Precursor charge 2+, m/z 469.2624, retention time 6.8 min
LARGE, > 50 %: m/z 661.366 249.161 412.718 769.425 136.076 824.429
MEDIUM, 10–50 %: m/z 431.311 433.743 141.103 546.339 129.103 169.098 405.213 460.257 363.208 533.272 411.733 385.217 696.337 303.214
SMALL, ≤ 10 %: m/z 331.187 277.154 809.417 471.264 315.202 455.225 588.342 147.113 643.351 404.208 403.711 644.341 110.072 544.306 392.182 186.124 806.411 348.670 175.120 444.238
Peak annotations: [(129.103, "y1-H2O"), (136.076, "imm(Y)"), (147.113, "y1"), (249.161, "a2"), (277.154, "b2"), (303.214, "y2"), (331.187, "y5++"), (392.182, "b3"), (403.711, "y6-H2O++"), (404.208, "y6-NH3++"), (412.718, "y6++"), (431.311, "y3"), (460.257, "precursor-H2O++"), (546.339, "y4"), (643.351, "y5-H2O"), (644.341, "y5-NH3"), (661.366, "y5"), (806.411, "y6-H2O"), (824.429, "y6")]
First choice: LYDDKRK [99%]
Mods: none; Formula: C41H68N12O13; Calculated monoisotopic mass: 936.5029 Da; Precursor error: +7.8 ppm; Cleavages seen: 6 of 6; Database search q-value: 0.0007; From protein: CreA family protein (C3Y92_04785, A0A4P6I5Q7); Position in protein: 119-125; Neutral mass: 936.510 Da; Order taken from the database: none

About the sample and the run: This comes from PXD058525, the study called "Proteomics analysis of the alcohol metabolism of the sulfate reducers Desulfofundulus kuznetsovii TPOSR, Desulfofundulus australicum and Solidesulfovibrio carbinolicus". Conditions of this sample: material: cells; genotype: wild type; treatment: electron donor: methanol; dose: 20 mM; medium: sulfate basal medium with cobalt and vitamin B12; time: mid-exponential phase. The proteins underwent trypsin digestion. MS2 spectra: HCD, acquired on Orbitrap Exploris 480.